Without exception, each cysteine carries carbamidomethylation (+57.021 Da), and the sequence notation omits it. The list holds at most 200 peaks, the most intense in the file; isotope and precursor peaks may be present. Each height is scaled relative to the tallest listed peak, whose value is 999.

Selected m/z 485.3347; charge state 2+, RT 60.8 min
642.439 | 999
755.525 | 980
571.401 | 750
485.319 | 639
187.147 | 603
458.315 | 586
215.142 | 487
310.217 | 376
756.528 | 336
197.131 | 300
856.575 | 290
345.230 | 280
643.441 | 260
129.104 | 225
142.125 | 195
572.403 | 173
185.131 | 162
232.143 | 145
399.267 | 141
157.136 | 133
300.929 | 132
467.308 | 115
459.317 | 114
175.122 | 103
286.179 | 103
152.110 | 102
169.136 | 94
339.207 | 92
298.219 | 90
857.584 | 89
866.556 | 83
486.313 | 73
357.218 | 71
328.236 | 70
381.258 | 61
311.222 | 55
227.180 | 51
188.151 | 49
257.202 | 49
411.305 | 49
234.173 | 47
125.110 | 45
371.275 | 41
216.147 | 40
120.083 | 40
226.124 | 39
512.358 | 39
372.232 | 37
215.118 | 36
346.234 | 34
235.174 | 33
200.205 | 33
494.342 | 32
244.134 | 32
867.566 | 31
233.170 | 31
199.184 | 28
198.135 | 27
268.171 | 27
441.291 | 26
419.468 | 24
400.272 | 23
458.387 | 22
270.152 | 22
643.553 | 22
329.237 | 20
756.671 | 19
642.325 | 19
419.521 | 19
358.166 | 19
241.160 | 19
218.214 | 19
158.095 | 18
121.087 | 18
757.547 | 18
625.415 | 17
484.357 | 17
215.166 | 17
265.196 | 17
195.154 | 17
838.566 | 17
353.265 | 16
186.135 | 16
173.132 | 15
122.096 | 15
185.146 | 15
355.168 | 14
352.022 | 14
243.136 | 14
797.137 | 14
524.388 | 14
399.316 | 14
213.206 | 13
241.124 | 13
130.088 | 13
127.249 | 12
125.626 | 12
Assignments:
y(1) +R 175.122
y(2) +G 232.143
y(3) +L 345.230
y(4) +L 458.315
y(5) +I 571.401
y(6) +A 642.439
y(7) +L 755.525
y(8) +T 856.575
b(2) +LT 215.142
b(4) +LA 399.267
y(1)-NH3 158.095
y(2)-NH3 215.118
y(4)-NH3 441.291
y(6)-NH3 625.415
y(8)-H2O 838.566
b(2)-H2O 197.131
b(3)-H2O 310.217
b(4)-H2O 381.258
b(5)-H2O 494.342
a(2) 187.147
internal LA-CO 157.136
internal LA 185.131
internal IL-CO 199.184
internal IL 227.180
internal TLA-H2O 268.171
internal TLA 286.179
internal LAI 298.219
internal LAIL 411.305
internal LA iso1 186.135
a(2) iso1 188.151
b(2)-H2O iso1 198.135
b(2) iso1 216.147
b(3)-H2O iso1 311.222
y(3) iso1 346.234
b(4) iso1 400.272
y(4) iso1 459.317
y(5) iso1 572.403
y(6) iso1 643.441
y(7) iso1 756.528
y(8) iso1 857.584
Sequence: LTLAILLGR
Estimated confidence: 0.99
Formula: C45H84N12O11
Precursor mass error: +17.1 ppm
Bonds covered: 8 of 8
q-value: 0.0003
Protein's organism: Brochothrix thermosphacta
Order not shown by the fragments: none

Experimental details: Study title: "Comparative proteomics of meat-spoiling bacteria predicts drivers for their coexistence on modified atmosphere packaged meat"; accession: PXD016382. Sample details: material: bacterial cells; medium: meat simulation medium; time: exponential growth phase. Digestion was done with trypsin. Precursors were fragmented using HCD; instrument: Q Exactive HF-X.